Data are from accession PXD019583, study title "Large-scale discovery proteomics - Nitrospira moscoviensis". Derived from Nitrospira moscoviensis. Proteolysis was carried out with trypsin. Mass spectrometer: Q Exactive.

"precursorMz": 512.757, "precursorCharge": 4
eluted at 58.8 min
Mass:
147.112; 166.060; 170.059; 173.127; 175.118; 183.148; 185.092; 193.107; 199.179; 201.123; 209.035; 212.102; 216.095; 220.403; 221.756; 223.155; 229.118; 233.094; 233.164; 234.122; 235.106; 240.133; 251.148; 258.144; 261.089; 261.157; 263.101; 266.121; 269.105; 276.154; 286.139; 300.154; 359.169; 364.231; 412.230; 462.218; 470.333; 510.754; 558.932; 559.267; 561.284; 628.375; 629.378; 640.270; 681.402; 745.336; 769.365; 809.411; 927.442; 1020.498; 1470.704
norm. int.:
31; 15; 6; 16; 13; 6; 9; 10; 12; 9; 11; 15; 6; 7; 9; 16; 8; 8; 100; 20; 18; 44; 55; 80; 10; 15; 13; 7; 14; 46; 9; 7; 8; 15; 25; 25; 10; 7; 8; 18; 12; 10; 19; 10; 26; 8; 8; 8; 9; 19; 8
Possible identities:
1. FILHMEEKPNFTVADEK | 0.99
Elemental formula: C93H142N22O28S; Matched intensity: 60%; Bond coverage: 9 of 16; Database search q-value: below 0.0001; Source protein: LemA family protein (NITMOv2_4640, A0A0K2GJ93); Order not shown by the fragments: F1-I2, M5-K8, P9-N10, F11-T12, A14-D15
Fragment ions: 233.164 [a2]; 258.144 [y2-H2O]; 251.148 [internal LH]; 276.154 [y2]; 147.112 [y1]; 462.218 [y4]; 1020.498 [y9]; 223.155 [internal LH-CO]; 173.127 [internal TV-CO]; 212.102 [internal PN]; 364.231 [internal ILH]; 261.157 [b2]; 269.105 [internal HM]; 561.284 [y5]; 261.089 [internal ME]; 201.123 [internal TV]; 286.139 [internal VAD]; 1470.704 [b12-NH3]; 809.411 [y7]; 558.932 [y14^3]; 769.365 [y13^2]; 233.094 [internal ME-CO]; 359.169 [internal PNF]; 510.754 [y9^2]